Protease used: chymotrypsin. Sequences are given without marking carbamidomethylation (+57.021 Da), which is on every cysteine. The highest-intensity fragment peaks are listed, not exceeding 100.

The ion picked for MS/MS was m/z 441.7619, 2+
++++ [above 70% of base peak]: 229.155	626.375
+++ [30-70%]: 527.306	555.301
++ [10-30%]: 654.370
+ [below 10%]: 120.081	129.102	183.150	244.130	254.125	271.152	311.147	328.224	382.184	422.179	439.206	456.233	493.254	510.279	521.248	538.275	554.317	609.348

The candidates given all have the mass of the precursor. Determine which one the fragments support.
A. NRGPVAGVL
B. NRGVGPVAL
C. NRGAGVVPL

NRGAGVVPL, option C. b and y ions matched in the spectrum: 1 for A, 1 for B and 6 for C.

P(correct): 0.99
Annotated peaks: {"y2": 229.155, "b2-NH3": 254.125, "b2": 271.152, "b3-NH3": 311.147, "y3": 328.224, "b4-NH3": 382.184, "b5-NH3": 439.206, "b5": 456.233, "a6": 527.306, "b6-NH3": 538.275, "b6": 555.301, "a7": 626.375, "b7": 654.370}